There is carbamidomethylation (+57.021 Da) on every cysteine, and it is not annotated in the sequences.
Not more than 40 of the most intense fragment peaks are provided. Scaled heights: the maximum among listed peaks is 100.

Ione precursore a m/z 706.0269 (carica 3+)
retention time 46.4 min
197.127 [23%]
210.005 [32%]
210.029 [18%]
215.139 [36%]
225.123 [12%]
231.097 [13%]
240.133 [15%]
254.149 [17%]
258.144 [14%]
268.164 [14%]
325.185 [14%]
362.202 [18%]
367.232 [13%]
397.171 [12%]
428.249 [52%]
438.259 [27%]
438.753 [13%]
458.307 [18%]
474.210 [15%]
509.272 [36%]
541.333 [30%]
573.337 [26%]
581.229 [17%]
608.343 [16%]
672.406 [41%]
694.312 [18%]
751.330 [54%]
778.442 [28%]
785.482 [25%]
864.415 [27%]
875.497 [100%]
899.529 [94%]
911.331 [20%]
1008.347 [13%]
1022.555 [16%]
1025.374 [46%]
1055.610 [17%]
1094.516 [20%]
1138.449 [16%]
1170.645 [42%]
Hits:
- GHAEN(+0.98)ALGITEFPGLVFQSK - fairly confident
Formula: C96H146N24O30
Theoretical neutral mass: 2115.0637 Da
Precursor error: -2.3 ppm
Explained intensity: 37%
Bonds covered: 10 of 19
Measured neutral mass: 2115.059 Da
Identified fragments: {"362.20": "y3 +QSK", "509.27": "y4 +F", "608.34": "y5 +V", "778.44": "y7 +GL", "875.50": "y8 +P", "438.26": "y8++", "1022.56": "y9 +F", "581.23": "b6", "694.31": "b7 +L", "751.33": "b8 +G", "864.42": "b9 +I", "1094.52": "b11 +TE", "268.16": "int. PGL", "367.23": "int. PGLV"}

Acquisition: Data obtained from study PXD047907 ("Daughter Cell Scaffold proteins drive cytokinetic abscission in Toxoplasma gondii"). Species: Toxoplasma gondii GT1. Experimental condition: material: tachyzoites. Protease for the digest: trypsin. The mass spectrometer was Q Exactive.